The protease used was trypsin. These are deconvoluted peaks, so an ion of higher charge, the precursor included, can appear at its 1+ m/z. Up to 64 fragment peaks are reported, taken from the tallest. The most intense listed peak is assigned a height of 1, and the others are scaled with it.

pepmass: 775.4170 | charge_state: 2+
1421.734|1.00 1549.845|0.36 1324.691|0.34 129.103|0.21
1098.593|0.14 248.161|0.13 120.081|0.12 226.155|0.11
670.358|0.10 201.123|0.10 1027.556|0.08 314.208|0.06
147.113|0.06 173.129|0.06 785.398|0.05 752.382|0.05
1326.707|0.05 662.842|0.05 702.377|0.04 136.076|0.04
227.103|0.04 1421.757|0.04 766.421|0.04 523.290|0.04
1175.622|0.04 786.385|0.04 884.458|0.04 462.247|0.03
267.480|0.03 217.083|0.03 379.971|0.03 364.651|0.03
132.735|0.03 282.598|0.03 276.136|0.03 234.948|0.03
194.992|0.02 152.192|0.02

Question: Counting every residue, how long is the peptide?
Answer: 13 residues long.

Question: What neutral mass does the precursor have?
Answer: 1548.819 Da. Working: subtract the proton mass 1.00728 from the m/z, then multiply by 2.

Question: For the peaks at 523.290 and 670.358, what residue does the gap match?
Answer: Spacing 147.068 -> phenylalanine (F), residue mass 147.068.

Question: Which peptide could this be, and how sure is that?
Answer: KPPETLVDFFQTK, probability 0.99

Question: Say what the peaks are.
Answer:
ion	m/z
imm F	120.08
y1-H2O	129.10
y1	147.11
b2	226.16
int(PE)	227.10
y2	248.16
int(FQ)	276.14
int(TLV)	314.21
y4	523.29
y11++	662.84
y5	670.36
b12++	702.38
precursor-H2O++	766.42
y6	785.40
y7	884.46
b9	1027.56
y9	1098.59
y11	1324.69
y12	1421.73

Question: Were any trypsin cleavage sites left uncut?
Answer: None.

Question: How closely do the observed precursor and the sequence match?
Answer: Using the theoretical m/z of 775.4167, one obtains an error of +0.4 ppm.

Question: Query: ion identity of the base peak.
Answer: It is y12 at m/z 1421.734: the last 12 residues (PPETLVDFFQTK), charge 1+.